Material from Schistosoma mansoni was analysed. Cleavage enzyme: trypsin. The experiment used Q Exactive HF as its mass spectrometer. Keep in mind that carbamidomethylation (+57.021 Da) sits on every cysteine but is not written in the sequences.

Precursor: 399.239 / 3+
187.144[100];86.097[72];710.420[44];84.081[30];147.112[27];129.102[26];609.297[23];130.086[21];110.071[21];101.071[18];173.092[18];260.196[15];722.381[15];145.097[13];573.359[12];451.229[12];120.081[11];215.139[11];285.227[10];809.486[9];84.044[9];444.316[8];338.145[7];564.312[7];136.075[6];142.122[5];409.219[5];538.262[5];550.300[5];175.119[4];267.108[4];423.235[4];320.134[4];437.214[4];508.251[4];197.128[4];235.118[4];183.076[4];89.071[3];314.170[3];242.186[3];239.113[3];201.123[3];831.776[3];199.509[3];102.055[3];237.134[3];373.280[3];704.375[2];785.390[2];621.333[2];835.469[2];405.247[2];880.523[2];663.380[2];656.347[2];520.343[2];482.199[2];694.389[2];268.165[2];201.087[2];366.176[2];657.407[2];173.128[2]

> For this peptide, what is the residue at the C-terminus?
It is lysine (K).

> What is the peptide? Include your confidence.
TLTAVHEAILK 0.99

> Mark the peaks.
84.044 imm(E-H2O)
84.081 imm(K-NH3)
86.097 imm(L/I)
102.055 imm(E)
110.071 imm(H)
129.102 y1-H2O
130.086 y1-NH3
145.097 int(TA-CO)
147.112 y1
173.092 int(TA)
183.076 int(EA-H2O)
187.144 y3^2
197.128 b2-H2O
201.087 int(EA)
215.139 b2
237.134 int(VH)
239.113 int(HE-CO)
242.186 y2-H2O
260.196 y2
267.108 int(HE)
314.170 int(EAI)
320.134 int(HEA-H2O)
338.145 int(HEA)
366.176 int(VHE)
373.280 y3
405.247 y7^2
409.219 int(TAVH)
437.214 int(AVHE)
444.316 y4
451.229 int(HEAI)
573.359 y5
710.420 y6
809.486 y7
880.523 y8

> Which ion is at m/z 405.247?
The ion y7^2 accounts for m/z 405.247: the last 7 residues (VHEAILK), charge 2+.